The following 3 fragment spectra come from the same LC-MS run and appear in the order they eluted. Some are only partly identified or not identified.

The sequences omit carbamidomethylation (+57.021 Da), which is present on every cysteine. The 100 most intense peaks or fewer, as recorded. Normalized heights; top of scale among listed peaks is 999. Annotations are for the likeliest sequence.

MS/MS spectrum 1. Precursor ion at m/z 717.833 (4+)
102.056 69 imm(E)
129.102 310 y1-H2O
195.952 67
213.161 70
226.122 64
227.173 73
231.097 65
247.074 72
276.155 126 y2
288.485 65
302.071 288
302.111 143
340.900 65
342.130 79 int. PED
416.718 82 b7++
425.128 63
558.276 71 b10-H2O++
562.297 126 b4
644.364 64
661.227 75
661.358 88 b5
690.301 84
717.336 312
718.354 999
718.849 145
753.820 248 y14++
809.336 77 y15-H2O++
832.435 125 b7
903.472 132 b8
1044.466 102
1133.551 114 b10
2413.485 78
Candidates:
1. RYEIVNGATEVEGAPEDAKM[+15.9949]DQGDEK as its M+1 isotope (90%)
Mods: oxidation on M20 | Neutral mass: 2867.303 Da (M+1 peak)

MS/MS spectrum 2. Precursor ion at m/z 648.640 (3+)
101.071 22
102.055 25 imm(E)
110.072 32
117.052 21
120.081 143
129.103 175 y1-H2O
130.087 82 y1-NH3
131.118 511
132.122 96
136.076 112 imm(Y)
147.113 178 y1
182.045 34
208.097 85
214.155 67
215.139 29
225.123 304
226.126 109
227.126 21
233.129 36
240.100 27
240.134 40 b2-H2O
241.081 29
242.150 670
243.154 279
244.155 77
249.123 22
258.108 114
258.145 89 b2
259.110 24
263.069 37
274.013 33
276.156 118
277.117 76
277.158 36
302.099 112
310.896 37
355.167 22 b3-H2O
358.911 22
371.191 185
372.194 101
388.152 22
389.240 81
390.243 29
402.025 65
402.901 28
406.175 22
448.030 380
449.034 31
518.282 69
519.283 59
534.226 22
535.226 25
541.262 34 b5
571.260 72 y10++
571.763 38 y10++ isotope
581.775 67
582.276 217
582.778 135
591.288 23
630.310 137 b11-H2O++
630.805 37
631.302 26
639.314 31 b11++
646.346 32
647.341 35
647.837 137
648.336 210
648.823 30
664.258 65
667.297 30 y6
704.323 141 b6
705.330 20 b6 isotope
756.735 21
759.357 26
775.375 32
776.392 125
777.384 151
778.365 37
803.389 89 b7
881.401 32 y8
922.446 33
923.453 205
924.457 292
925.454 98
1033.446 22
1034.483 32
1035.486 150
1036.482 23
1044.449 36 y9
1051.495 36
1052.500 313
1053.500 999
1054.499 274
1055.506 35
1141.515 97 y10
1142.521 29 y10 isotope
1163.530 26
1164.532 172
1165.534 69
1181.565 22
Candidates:
1. KEDPAYVPYDVNGEYGK (99%)
Mods: none | Neutral mass: 1942.898 Da

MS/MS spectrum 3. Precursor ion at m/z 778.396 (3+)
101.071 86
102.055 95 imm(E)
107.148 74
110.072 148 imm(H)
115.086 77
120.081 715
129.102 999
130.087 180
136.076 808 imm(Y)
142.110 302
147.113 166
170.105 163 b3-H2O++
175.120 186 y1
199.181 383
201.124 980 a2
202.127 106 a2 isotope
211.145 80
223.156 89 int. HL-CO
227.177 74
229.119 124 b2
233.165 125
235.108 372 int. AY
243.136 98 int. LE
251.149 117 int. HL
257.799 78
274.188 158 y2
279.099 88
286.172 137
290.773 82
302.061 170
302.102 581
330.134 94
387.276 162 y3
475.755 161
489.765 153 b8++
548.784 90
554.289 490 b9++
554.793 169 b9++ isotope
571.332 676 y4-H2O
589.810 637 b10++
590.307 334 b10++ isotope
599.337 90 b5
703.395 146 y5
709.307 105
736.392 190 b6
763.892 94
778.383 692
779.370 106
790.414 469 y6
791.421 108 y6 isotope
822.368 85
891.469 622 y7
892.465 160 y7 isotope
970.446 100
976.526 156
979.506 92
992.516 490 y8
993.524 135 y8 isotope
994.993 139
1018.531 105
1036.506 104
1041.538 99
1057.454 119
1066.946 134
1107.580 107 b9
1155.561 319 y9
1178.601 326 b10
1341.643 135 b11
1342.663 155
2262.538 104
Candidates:
1. DIKLEHLEEAYTTSNW[+15.9949]IVR (75%)
Neutral mass: 2332.166 Da

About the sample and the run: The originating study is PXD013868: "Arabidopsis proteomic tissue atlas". The sample was prepared from Arabidopsis thaliana. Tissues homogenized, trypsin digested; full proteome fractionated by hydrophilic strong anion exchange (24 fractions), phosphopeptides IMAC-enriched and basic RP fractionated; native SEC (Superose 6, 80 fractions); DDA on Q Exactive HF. Conditions of this sample: strain: Columbia-0; genotype: wild type. Proteins were proteolysed with trypsin. Instrument used: Q Exactive HF. Fragmentation used: HCD.